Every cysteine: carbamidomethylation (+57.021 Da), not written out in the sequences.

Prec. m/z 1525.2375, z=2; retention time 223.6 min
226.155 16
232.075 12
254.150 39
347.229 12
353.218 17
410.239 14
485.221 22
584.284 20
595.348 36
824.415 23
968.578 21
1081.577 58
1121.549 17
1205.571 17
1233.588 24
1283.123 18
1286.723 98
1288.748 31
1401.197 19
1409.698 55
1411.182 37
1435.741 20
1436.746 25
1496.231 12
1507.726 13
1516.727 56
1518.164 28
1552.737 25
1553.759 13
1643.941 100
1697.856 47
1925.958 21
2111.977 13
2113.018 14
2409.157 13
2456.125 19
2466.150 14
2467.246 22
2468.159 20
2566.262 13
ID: CAPGVVGPAEADIDFDIIRNDNDTFTVK [90%]
Mods: only the fixed ones; Cleavages seen: 10 of 27; Protein match: Filamin-A (FLNA, P21333); Order not fixed by the main ion series: C1-A2, P3-V5, P8-D12, I13-D14, F15-D16, I17-D21, N22-D23, T24-F25, T26-K28
Matched peaks:
y3: 347.23
y5: 595.35
y7: 824.42
y12: 1435.74
y14: 1697.86
y16: 1925.96
y21: 2409.16
y22: 2466.15
y22++: 1233.59
y23++: 1283.12
y26++: 1409.70
b2: 232.08
b5: 485.22
b6: 584.28
y26-NH3++: 1401.20
precursor-NH3++: 1516.73
int(PGV): 254.15
int(PGVV): 353.22
int(PGVVG): 410.24
y12 M+1: 1436.75

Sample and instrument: Sample origin: Homo sapiens. Conditions of this sample: material: peripheral blood mononuclear cell nuclear extract; treatment: none (nuclear proteome); extract: nuclear extract, FASP digest; method: label-free, UPS2 spike-in. Proteins were subjected to digestion with trypsin. The spectra were recorded with HCD fragmentation.